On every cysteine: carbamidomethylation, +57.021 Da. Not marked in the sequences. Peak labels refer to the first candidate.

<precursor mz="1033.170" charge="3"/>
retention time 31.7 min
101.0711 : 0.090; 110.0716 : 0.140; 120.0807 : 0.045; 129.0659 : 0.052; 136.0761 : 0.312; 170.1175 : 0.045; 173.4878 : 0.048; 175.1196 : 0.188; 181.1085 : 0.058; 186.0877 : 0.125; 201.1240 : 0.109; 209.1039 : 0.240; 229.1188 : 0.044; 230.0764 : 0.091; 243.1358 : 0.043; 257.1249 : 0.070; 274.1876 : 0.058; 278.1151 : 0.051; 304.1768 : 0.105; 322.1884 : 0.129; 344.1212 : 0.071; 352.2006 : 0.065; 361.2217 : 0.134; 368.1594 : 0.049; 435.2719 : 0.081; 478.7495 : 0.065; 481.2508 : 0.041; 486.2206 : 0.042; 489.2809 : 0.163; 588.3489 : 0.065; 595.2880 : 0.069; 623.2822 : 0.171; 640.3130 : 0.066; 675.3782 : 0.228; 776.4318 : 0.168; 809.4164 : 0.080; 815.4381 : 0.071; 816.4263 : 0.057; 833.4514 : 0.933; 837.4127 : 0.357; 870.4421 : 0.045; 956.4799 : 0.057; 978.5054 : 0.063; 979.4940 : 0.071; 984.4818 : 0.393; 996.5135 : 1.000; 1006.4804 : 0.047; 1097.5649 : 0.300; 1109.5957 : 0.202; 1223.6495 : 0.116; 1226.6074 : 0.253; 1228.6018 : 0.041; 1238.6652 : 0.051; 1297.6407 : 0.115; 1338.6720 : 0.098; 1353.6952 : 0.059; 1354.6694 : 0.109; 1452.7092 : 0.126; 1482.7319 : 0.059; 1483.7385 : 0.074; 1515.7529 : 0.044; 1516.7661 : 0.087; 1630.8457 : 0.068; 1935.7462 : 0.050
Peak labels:
175.1196 → y1+ +R
274.1876 → y2+ +V
361.2217 → y3+ +S
489.2809 → y4+ +Q
588.3489 → y5+ +V
675.3782 → y6+ +S
776.4318 → y7+ +T
833.4514 → y8+ +G
996.5135 → y9+ +Y
1109.5957 → y10+ +L
1223.6495 → y11+ +N
1338.6720 → y12+ +D
1452.7092 → y13+ +N
229.1188 → b2+ +DI
486.2206 → b4+ +QE
623.2822 → b5+ +H
837.4127 → b6+ +K(+86.04)
984.4818 → b7+ +F
1097.5649 → b8+ +I
1226.6074 → b9+ +E
1297.6407 → b10+ +A
1354.6694 → b11+ +G
1482.7319 → b12+ +Q
815.4381 → y8-H2O+
816.4263 → y8-NH3+
978.5054 → y9-H2O+
979.4940 → y9-NH3+
640.3130 → b10-H2O++
201.1240 → a2+
595.2880 → a5+
809.4164 → a6+
129.0659 → int AG
186.0877 → int GQ
230.0764 → int ND
243.1358 → int IE
257.1249 → int AGQ
278.1151 → int YN
344.1212 → int NDN
352.2006 → int HK(+86.04)
101.0711 → Imm-Q
110.0716 → Imm-H
120.0807 → Imm-F
136.0761 → Imm-Y
1483.7385 → b12+ isotope
Proposed peptide: DIQEHK(+86.04)FIEAGQYNDNLYGTSVQSVR
Estimated confidence: 0.90
Close rivals: nothing close
PTMs: hydroxyisobutyrylation on K6 | Explained intensity: 83% | Bond coverage: 23 of 25 | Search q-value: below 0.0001 | Source protein: Disks large homolog 2 (Dlg2, Q91XM9) | Residues: 720-745 | Observed mass: 3096.488 Da | Residues whose order the peaks leave open: D1-I2, Q3-E4

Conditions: The biological material was derived from Mus musculus. Enzyme used for proteolysis: trypsin. Instrument: Q Exactive Plus (fragmentation by HCD).